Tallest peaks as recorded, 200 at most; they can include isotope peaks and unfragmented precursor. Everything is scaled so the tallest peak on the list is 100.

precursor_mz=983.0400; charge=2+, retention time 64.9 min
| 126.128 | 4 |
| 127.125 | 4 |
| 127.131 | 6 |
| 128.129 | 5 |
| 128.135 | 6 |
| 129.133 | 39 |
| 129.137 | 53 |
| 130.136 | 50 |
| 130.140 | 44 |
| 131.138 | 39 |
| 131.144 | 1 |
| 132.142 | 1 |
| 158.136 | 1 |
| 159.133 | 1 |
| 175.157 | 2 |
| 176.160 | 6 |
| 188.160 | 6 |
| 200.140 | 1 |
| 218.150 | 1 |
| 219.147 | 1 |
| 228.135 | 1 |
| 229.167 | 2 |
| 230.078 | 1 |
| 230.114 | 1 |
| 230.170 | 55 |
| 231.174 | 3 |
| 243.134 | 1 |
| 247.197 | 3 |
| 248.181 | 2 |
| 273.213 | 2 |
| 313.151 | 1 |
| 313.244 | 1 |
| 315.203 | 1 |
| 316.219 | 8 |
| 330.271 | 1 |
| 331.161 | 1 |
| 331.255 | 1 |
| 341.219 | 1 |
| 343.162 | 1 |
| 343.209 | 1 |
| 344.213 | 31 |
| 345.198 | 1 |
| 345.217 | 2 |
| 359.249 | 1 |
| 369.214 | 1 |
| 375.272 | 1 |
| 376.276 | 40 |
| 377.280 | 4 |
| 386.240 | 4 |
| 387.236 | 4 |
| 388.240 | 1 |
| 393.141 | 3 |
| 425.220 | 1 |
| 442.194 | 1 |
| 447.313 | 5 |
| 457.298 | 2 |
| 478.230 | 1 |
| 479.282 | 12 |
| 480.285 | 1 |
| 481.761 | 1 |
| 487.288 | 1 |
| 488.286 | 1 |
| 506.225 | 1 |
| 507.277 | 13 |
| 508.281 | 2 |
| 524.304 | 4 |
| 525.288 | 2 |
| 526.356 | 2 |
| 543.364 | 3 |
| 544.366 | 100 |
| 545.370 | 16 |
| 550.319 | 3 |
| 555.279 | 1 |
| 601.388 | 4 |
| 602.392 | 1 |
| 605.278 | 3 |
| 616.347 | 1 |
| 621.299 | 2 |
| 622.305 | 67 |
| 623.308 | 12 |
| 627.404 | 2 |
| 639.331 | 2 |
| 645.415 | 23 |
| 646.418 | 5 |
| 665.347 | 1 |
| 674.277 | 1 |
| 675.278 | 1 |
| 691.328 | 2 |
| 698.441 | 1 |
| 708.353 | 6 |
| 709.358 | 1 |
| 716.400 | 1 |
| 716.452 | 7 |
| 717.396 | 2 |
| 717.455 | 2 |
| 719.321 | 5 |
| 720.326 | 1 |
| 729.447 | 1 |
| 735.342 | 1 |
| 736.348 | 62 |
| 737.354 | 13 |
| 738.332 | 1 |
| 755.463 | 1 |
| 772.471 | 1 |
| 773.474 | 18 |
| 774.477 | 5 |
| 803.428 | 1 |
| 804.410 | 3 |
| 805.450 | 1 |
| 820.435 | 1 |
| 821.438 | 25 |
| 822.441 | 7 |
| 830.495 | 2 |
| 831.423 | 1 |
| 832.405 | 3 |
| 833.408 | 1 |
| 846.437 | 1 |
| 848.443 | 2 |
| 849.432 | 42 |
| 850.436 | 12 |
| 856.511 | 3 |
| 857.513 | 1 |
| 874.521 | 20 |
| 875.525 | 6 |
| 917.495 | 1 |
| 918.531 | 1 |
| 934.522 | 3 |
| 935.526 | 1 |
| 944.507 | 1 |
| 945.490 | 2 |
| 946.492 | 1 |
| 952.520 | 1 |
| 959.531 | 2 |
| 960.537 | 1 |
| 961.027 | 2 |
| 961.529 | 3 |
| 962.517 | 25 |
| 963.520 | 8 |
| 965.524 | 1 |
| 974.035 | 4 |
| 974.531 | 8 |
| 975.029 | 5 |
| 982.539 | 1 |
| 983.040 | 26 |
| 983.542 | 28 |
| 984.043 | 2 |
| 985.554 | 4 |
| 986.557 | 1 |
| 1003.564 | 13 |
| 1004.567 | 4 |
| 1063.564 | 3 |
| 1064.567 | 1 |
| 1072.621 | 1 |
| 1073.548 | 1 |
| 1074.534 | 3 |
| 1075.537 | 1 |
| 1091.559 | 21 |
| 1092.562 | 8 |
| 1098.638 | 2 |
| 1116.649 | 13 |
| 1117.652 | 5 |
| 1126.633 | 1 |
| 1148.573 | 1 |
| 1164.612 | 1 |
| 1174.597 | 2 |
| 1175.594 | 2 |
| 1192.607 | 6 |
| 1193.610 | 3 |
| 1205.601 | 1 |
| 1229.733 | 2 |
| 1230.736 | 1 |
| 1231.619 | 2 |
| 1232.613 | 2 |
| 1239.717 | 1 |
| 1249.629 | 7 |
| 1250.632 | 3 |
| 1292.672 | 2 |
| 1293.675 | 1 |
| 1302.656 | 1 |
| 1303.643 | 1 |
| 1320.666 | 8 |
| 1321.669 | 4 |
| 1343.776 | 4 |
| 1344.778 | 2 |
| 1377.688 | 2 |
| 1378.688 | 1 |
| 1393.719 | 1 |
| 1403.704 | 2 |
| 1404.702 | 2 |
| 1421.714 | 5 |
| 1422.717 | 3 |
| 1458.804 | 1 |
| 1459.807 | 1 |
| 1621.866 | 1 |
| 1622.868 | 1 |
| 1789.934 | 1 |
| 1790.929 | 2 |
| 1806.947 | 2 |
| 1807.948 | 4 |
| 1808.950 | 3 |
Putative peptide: (tmt)-NYDNILETGATPAK(tmt)
Chance of being right: 0.99
Mods: a TMT 6/10/11-plex tag on the N-terminus and a TMT 6/10/11-plex tag on K14
Molecular formula: C81[13C]8H143N19[15N]2O28
Monoisotopic mass: 1964.0621 Da
Precursor mass error: +1.7 ppm
Intensity explained: 91%
Cleavages seen: 13 of 13
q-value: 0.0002
Protein match: Glycine N-methyltransferase (Gnmt, Q9VG42)
Species: Drosophila melanogaster
Peak annotations: y3 at 544.366, b3 at 622.305, b4 at 736.348, whole tag at 230.170, tag reporter at 129.137, tag reporter at 130.136, tag reporter at 130.140, b5 at 849.432, y1 at 376.276, tag reporter at 131.138, tag reporter at 129.133, b1 at 344.213, precursor^2 13C at 983.542, precursor^2 at 983.040, a5 at 821.438, b6 at 962.517, y4 at 645.415, b7 at 1091.559, y7 at 874.521, y6 at 773.474, y3 13C at 545.370, y9 at 1116.649, b2 at 507.277, y8 at 1003.564, b4 13C at 737.354, b5 13C at 850.436, b3 13C at 623.308, a2 at 479.282, b7 13C at 1092.562, b6 13C at 963.520, precursor-NH3^2 at 974.531, b10 at 1320.666, a1 at 316.219, y5 at 716.452, b9 at 1249.629, a5 13C at 822.441, tag reporter at 128.135, y7 13C at 875.525, a4 at 708.353, b8 at 1192.607, tag reporter at 127.131, y2 at 447.313, tag reporter at 128.129, precursor-NH3^2 13C at 975.029, y9 13C at 1117.652, b4-NH3 at 719.321, b11 at 1421.714, y4 13C at 646.418, y6 13C at 774.477, y8 13C at 1004.567, b10 13C at 1321.669, y11 at 1343.776, precursor-H2O^2 at 974.035, y8-H2O at 985.554, tag reporter at 126.128, tag reporter at 127.125, y1 13C at 377.280, a7 at 1063.564, a6 at 934.522, y9-NH3^2 at 550.319, b9 13C at 1250.632, b11 13C at 1422.717, whole tag 13C at 231.174, b8 13C at 1193.610, b3-NH3 at 605.278, internal YDN at 393.141, b7-NH3 at 1074.534, b5-NH3 at 832.405, y7-H2O at 856.511, b1 13C at 345.217, b6-NH3 at 945.490, y11 13C at 1344.778, y10 at 1229.733, b8-H2O at 1174.597, b9-H2O at 1231.619, b11-H2O at 1403.704, a10 at 1292.672, b2 13C at 508.281, y3-H2O at 526.356, b11-H2O 13C at 1404.702, y9-H2O at 1098.638, y4-H2O at 627.404, y5 13C at 717.455, b9-H2O 13C at 1232.613, precursor^2 13C2 at 984.043, b8-H2O 13C at 1175.594, internal TGA at 230.114, internal DNI at 343.162, a4 13C at 709.358, a2 13C at 480.285, b10-NH3 at 1303.643, a7 13C at 1064.567, internal DN at 230.078, a11 at 1393.719, y8-H2O 13C at 986.557, y6-H2O at 755.463, internal NI at 228.135, internal NI-CO at 200.140, y12 at 1458.804, tag reporter at 131.144, a10 13C at 1293.675, b5-H2O at 831.423, a6 13C at 935.526, internal LE at 243.134, a8 at 1164.612, internal YDNI at 506.225, y10 13C at 1230.736, internal TGAT at 331.161, b7-NH3 13C at 1075.537, b4-NH3 13C at 720.326, b10-H2O at 1302.656, y1-NH3 at 359.249, b5-NH3 13C at 833.408, y5-H2O at 698.441, tag reporter 13C at 132.142, b6-NH3 13C at 946.492, y12 13C at 1459.807, y7-H2O 13C at 857.513, b7-H2O at 1073.548, internal NIL at 341.219, y13 at 1621.866, b6-H2O at 944.507, y13 13C at 1622.868

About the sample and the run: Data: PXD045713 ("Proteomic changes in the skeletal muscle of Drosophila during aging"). The sample was sourced from Drosophila melanogaster. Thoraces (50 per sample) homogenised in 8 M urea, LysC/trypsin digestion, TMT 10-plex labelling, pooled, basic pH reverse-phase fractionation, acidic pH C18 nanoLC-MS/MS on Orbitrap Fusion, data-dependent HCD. Experimental condition: run type: fraction series; strain: w1118; material: thorax (skeletal muscle), male; mixed conditions: age 1 week and 8 weeks; fraction: 15. Proteolysis: trypsin. Spectra were recorded on Orbitrap Fusion using HCD fragmentation.